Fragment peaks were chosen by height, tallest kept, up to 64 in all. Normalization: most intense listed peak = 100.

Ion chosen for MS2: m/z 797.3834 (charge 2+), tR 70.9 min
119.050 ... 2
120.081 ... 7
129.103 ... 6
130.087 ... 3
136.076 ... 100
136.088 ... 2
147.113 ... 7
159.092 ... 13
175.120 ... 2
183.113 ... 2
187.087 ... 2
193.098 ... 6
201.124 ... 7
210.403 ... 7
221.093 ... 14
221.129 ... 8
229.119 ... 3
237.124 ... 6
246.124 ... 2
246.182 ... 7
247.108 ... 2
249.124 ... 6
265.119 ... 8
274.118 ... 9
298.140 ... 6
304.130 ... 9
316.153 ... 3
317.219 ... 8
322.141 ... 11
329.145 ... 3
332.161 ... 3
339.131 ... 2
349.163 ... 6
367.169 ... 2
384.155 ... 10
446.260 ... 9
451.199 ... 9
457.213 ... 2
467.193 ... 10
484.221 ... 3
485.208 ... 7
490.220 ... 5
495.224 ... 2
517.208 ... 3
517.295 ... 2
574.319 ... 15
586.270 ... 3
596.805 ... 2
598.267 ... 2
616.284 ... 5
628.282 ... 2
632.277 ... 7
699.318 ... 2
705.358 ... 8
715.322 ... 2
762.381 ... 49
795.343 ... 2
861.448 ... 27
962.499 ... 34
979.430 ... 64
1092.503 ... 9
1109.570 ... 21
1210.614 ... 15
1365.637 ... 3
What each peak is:
y1: 147.113
y2: 246.182
y3: 317.219
y4: 446.260
y5: 517.295
y6: 574.319
y7: 705.358
y8: 762.381
y9: 861.448
y10: 962.499
y11: 1109.570
y12: 1210.614
b2: 221.093
b3: 384.155
b4: 485.208
b5: 632.277
y1-H2O: 129.103
y1-NH3: 130.087
y12-H2O^2+: 596.805
b4-H2O: 467.193
a2: 193.098
internal TV-H2O: 183.113
internal TV: 201.124
internal TF-CO: 221.129
internal YT-CO: 237.124
internal YT-H2O: 247.108
internal TF: 249.124
internal YT: 265.119
internal GYT-H2O: 304.130
internal GYT: 322.141
internal GAEA: 329.145
F immonium: 120.081
Y immonium: 136.076
Suggested sequence: YGYTFTVGMGAEAVK, firm, 99%
Theoretical neutral mass: 1592.7545 Da
Matched intensity: 70%
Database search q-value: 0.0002
Species: Clostridioides difficile
Measured neutral mass: 1592.752 Da
Order not fixed by the main ion series: Y1-G2

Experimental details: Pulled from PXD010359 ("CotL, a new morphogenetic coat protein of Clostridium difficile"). The sample was taken from Clostridioides difficile 630. Recorded for this sample: strain: 630; material: spores; extract: total spore proteins, urea 8 M. Peptides were generated by digestion with trypsin. Instrument: Q Exactive HF, HCD.